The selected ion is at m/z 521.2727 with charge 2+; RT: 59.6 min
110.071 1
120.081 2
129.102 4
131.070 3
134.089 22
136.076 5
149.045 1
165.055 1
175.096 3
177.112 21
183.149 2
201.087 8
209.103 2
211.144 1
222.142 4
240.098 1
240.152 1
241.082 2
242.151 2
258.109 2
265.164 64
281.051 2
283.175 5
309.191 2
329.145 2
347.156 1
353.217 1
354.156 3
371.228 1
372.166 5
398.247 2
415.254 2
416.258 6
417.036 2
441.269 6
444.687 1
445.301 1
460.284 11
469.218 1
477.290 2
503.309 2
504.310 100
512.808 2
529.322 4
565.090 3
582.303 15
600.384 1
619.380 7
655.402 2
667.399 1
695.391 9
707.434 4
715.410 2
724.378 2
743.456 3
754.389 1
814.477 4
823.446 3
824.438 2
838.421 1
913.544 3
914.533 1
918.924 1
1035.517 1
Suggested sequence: HAYPLIQEA
Estimated confidence: 0.90
Close rivals: -
PTMs: none; Elemental formula: C48H72N12O14; Calculated monoisotopic mass: 1040.5291 Da; Error: +1.7 ppm; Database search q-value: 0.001; Species: Homo sapiens; Precursor neutral mass: 1040.531 Da; Residues whose order the peaks leave open: H1-A2, E8-A9
Assigned peaks: 110.071 imm. H; 136.076 imm. Y; 201.087 y2-H2O; 209.103 b2; 329.145 y3-H2O; 347.156 y3; 354.156 b3-H2O; 372.166 b3; 469.218 b4; 582.303 b5; 695.391 b6; 823.446 b7

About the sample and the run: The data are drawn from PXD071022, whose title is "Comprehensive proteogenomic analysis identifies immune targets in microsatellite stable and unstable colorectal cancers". Biological source: Homo sapiens. Sample details: material: primary tumor tissue (colon); clinical group: colorectal adenocarcinoma; extract: HLA class I peptides (W6/32 immunoprecipitation). Measurement was carried out with no protease digestion. MS instrument: Orbitrap Ascend.